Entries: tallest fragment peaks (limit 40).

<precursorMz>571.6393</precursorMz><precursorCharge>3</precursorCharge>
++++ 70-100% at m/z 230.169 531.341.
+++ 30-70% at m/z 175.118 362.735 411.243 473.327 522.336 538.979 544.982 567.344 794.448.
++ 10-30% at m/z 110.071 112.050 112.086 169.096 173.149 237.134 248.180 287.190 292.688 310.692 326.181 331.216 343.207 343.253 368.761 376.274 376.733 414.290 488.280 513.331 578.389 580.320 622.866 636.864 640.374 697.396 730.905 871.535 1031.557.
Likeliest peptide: [TMT6plex]-TPRPAS[Phospho]PGPSLPAR
Posterior probability: 0.99
Calculated monoisotopic mass: 1711.8974 Da
Explained intensity: 56%
Cleavages seen: 8 of 13
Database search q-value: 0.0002
Protein match: MICAL-like protein 2 (MICALL2, Q8IY33)
Organism: Homo sapiens
Observed mass: 1711.896 Da
Stretches of unproven order: P2-R3, P4-A5, P9-L11, P12-A13
Labelled peaks:
230.17 → whole tag
411.24 → b6-H3PO4++
538.98 → precursor-H3PO4+++
175.12 → y1
794.45 → y8
567.34 → b3-NH3
326.18 → y3-NH3
331.22 → b1
640.37 → y6
292.69 → b3++
697.40 → y7
343.21 → y3
1031.56 → y11-H3PO4
580.32 → b10-H3PO4++
636.86 → b11-H3PO4++
169.10 → int. PA
112.09 → immonium R-NH3
488.28 → b8-H3PO4++
376.73 → b5++

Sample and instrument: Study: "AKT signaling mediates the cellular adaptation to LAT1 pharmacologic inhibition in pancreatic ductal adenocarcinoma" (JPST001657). The sample derives from Homo sapiens. Protein digestion was performed with trypsin. The measurements were made on Q Exactive.